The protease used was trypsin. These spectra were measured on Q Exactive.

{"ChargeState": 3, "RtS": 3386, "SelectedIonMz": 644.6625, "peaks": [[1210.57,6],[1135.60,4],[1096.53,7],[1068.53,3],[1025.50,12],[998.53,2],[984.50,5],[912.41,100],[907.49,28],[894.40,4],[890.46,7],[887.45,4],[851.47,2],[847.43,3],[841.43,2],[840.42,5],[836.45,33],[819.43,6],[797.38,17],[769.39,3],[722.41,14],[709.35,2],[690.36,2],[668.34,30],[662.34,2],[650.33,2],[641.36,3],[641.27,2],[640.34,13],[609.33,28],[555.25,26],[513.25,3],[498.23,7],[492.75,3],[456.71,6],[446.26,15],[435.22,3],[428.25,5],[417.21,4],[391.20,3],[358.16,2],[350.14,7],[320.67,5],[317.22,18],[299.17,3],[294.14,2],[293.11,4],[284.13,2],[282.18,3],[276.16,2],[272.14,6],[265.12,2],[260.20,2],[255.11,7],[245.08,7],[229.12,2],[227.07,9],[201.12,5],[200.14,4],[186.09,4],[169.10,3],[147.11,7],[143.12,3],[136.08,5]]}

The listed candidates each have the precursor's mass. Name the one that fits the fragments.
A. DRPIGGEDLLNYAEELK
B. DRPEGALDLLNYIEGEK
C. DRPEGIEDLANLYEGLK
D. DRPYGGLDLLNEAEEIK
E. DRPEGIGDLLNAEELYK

Final answer: C, DRPEGIEDLANLYEGLK.

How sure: confident, 99%
Fragment annotation:
912.41  b8
836.45  y7
668.34  b6
907.49  y8
609.33  y5
555.25  b5
317.22  y3
797.38  b7
446.26  y4
722.41  y6
640.34  a6
1025.50  b9
227.07  int(ED-H2O)
147.11  y1
350.14  int(YEG)
245.08  int(ED)
255.11  b2-NH3
890.46  y8-NH3
498.23  b4
1096.53  b10
456.71  b8(2+)
819.43  y7-NH3
272.14  b2
1210.57  b11
136.08  immonium Y
201.12  int(DL-CO)
428.25  y4-H2O
894.40  b8-H2O
1135.60  y10
186.09  int(AN)
293.11  int(YE)
769.39  a7
1068.53  a10
299.17  int(LAN)
513.25  b9(2+)
358.16  int(IED)
229.12  int(DL)
260.20  y2
650.33  b6-H2O
284.13  int(PEG)
265.12  int(YE-CO)